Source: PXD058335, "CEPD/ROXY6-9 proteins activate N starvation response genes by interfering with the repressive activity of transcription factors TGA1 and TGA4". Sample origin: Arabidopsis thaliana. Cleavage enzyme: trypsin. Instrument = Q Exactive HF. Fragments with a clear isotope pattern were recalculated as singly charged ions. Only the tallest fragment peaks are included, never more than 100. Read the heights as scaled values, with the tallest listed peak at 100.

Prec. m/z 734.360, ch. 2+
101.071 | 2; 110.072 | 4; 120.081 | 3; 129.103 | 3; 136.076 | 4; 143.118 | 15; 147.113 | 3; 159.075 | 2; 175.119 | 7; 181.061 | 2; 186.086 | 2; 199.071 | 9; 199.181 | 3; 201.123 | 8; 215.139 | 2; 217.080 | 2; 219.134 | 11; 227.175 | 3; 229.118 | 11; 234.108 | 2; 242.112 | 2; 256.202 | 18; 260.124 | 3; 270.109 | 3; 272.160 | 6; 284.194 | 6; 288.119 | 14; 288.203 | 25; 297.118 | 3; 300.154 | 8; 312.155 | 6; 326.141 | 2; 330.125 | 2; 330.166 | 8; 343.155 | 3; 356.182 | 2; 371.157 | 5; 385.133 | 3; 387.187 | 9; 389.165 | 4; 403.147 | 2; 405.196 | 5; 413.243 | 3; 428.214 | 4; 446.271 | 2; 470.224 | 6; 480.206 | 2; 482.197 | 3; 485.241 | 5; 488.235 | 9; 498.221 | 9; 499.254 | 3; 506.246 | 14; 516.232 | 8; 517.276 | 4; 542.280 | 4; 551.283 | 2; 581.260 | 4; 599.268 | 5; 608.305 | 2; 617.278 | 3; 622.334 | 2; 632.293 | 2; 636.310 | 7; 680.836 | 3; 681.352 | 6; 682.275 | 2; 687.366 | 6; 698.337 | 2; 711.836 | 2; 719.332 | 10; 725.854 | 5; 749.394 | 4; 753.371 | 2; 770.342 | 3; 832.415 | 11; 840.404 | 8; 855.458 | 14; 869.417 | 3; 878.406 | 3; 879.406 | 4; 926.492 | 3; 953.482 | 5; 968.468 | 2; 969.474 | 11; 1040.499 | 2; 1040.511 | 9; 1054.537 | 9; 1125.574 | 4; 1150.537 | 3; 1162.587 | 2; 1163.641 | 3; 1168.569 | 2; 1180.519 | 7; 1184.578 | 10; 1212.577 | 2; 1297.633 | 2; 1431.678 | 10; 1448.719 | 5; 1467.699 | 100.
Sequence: (fo)-TGLQAHLSDNDLR
ID confidence: 0.70
Lower-ranked matches: T(fo)GLQAHLSDNDLR [0.10]
The peaks do not settle the modification site.
Precursor neutral mass: 1466.705 Da
Fragment assignments (best match): 288.203 (y2), 969.474 (y8), 832.415 (y7), 719.332 (y6), 1040.511 (y9), 300.154 (b3), 1180.519 (b11), 636.310 (b6), 175.119 (y1), 272.160 (a3), 725.854 (prec-NH3++), 485.241 (y8++), 428.214 (b4), 749.394 (b7), 110.072 (immonium H), 517.276 (y4), 499.254 (b5), 1168.569 (y10), 101.071 (immonium Q), 159.075 (a2)